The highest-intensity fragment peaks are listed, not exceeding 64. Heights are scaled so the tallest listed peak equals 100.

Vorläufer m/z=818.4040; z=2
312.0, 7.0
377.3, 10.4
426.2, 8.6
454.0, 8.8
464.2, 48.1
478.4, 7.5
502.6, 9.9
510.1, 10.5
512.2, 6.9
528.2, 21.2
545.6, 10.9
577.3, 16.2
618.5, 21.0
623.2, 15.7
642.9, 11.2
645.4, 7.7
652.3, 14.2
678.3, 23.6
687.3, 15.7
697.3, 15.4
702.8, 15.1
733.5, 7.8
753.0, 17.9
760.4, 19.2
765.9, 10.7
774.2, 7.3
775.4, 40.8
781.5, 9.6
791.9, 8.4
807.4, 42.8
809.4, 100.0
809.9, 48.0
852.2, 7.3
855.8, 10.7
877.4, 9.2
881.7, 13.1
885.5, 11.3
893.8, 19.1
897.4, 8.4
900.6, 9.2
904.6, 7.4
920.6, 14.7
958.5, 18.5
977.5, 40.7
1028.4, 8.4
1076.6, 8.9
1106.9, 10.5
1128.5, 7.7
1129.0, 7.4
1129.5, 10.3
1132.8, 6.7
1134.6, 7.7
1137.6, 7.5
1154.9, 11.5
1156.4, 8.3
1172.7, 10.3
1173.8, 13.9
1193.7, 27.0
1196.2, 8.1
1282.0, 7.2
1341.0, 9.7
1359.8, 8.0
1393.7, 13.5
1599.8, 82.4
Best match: IESLSEGIETISTEK (0.99)
Elemental formula: C69H118N16O29; Calculated monoisotopic mass: 1634.8251 Da; Precursor error: -19.3 ppm; Matched intensity: 40%; Protein: PocR domain-containing protein (dnm_049610, A0A975BPQ5); Location: 133-147; Order taken from the database: I1-E2, S3-L4, S5-E6, T13-K15
Matched peaks: b3-H2O at 312.0 | y3 at 377.3 | b4-NH3 at 426.2 | y4 at 464.2 | b5-H2O at 512.2 | y5 at 577.3 | y6 at 678.3 | y13++ at 697.3 | y14-H2O++ at 753.0 | y7 at 807.4 | p-H2O++ at 809.4 | y8 at 920.6 | b9 at 958.5 | y9 at 977.5 | b11 at 1172.7 | y11 at 1193.7 | y13 at 1393.7

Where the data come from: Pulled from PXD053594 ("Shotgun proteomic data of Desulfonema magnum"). Taxonomy: Desulfonema magnum str. Montpellier. Cell pellets lysed in urea/thiourea buffer, reduced, alkylated, in-solution trypsin digest (1 µg); nanoLC trap-column with 25 cm C18 column, 240 min gradient; captive spray ESI, amaZon speed ETD ion trap, positive mode, top-20 MS/MS. The sample: material: cells; medium: malate; extract: whole-cell lysate, in-solution tryptic digest (shotgun). The protease used was trypsin. The instrument used was Bruker Daltonics amaZon series. Fragment masses are of low resolution, good to about 0.5 m/z.